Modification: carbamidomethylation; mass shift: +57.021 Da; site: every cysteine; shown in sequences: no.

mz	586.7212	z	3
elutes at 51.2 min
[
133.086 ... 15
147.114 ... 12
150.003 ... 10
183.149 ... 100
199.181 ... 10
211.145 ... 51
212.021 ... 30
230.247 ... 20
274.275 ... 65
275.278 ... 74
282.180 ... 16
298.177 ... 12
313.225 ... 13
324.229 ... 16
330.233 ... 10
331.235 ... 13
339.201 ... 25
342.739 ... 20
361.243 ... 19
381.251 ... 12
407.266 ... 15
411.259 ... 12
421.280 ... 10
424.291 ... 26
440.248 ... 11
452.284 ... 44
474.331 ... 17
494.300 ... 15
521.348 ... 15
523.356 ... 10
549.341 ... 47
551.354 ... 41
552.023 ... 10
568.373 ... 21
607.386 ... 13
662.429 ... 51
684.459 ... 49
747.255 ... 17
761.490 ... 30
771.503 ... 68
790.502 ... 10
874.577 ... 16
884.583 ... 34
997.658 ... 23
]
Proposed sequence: PIPIAGLVLLSPLLTLK
Conf.: confident, 99%
Not ruled out: nothing close
Bond coverage: 11 of 16
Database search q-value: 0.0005
From protein: Lysophospholipase, putative (BN1205_033790, B9QG70)
Location: 291-307
Protein's organism: Toxoplasma gondii
Peak assignments:
- 147.114: y1
- 183.149: a2
- 211.145: b2
- 282.180: int(PIA)
- 298.177: int(LSP)
- 324.229: int(IPI)
- 339.201: int(PIAG)
- 342.739: y6++
- 361.243: y3
- 411.259: int(LLSP)
- 421.280: b4
- 452.284: int(PIAGL)
- 474.331: y4
- 521.348: a6
- 549.341: b6
- 551.354: int(PIAGLV)
- 662.429: b7
- 684.459: y6
- 761.490: b8
- 771.503: y7
- 874.577: b9
- 884.583: y8
- 997.658: y9

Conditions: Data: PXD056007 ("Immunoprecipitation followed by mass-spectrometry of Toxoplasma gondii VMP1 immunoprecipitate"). The material is from Toxoplasma gondii RH. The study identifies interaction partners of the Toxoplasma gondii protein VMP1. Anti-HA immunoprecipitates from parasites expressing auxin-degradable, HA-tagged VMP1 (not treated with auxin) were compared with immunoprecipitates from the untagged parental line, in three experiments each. Recorded for this sample: strain: RH TIR1; material: tachyzoites grown in human foreskin fibroblasts; genotype: VMP1 auxin-inducible degron, HA-tagged; treatment: no auxin (IAA); time: 48 h post-infection; extract: anti-HA immunoprecipitate. enzyme=trypsin. How were the spectra acquired? On Q Exactive HF, using HCD.